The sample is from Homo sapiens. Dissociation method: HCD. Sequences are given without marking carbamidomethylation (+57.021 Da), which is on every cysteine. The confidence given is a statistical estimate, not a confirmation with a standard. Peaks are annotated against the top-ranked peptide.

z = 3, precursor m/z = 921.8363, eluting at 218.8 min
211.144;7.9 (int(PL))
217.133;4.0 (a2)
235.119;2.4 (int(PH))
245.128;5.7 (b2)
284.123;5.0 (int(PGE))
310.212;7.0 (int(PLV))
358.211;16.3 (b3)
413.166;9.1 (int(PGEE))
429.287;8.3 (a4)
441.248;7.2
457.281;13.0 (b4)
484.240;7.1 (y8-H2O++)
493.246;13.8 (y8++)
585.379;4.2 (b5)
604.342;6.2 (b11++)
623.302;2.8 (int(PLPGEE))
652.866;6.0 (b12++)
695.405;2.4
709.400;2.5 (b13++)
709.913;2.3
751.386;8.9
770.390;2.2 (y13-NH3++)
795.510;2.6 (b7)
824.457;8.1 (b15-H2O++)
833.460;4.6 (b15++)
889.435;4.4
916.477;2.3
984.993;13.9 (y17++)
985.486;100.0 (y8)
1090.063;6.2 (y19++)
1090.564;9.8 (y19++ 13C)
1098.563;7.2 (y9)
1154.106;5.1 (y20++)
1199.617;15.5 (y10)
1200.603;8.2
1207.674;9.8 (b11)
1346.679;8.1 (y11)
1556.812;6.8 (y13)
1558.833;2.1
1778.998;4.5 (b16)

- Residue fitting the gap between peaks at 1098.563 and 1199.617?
  Between the peaks lies a gap of 101.054, matching threonine (T), for which the residue mass is 101.048.

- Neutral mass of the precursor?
  (m/z − 1.00728) × 3 = 2762.487 Da.

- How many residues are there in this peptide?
  24 amino acid residues.

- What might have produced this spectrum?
  FPLVKPLPGEEPLFTIPHTQEAFR (0.98)